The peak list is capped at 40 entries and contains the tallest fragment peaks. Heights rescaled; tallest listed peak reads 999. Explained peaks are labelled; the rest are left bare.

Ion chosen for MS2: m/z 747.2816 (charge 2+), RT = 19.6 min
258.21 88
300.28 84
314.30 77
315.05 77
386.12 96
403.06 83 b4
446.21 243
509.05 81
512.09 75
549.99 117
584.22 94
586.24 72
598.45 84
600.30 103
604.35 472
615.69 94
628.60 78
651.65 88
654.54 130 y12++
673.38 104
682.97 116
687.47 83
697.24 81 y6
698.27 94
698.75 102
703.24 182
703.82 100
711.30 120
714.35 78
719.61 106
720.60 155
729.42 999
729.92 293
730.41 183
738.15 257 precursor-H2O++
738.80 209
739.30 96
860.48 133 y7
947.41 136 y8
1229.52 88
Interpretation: GETDGSSYM(ox)NGGM(ox)R
How sure: good
Mods: oxidation on M9 and oxidation on M13 | Error: -4.8 ppm | Share of listed intensity explained: 14% | Bond coverage: 5 of 13 | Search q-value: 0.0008 | Protein: GS catalytic domain-containing protein (AB1Y20_016737, A0AB34IBY2) | Location: 164-177 | Taxon: Prymnesium parvum

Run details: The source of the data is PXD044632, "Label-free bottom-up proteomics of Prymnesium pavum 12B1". Species sampled: Prymnesium parvum. Sample details: strain: 12B1; material: lyophilized cell pellet; extract: tryptic peptides (urea/SDS lysate). The protein sample was treated with trypsin for digestion. MS2 spectra: CID, acquired on Orbitrap Fusion. Expect fragment mass errors of up to 0.5 m/z.